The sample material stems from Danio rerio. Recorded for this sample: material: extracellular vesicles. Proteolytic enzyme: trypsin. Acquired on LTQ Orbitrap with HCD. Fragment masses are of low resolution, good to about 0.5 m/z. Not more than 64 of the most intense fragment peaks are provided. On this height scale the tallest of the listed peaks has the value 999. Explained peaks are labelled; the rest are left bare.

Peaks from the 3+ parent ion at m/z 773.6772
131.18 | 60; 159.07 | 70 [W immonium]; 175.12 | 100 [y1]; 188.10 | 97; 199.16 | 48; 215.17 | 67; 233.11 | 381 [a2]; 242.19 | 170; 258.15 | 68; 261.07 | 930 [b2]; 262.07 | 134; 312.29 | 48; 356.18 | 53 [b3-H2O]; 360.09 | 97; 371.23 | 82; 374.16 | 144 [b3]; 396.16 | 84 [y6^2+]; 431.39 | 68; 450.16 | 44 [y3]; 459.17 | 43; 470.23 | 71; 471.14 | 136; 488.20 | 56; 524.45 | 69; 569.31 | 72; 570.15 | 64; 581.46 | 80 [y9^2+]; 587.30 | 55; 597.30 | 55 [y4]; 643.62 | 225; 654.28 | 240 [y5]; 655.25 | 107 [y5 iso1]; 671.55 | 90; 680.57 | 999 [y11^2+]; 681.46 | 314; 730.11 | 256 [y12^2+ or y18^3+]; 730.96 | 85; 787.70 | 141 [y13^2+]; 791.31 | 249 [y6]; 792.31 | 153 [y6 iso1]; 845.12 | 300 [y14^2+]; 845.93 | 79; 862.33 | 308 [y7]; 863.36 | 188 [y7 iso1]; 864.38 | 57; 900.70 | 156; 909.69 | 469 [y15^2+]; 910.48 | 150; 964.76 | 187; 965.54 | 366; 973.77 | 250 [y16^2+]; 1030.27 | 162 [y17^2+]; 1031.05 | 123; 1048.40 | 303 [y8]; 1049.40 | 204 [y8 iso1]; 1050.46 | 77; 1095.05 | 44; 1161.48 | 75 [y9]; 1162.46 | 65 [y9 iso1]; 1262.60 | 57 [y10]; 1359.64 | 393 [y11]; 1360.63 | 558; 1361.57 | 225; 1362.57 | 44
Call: MEIQEDDVPTLWAHGFC[Carbamidomethyl]DR (prob. 0.99)
Mods: carbamidomethylation on C17
Mass error: +0.1 ppm
Bond coverage: 15 of 18
Precursor neutral mass: 2318.010 Da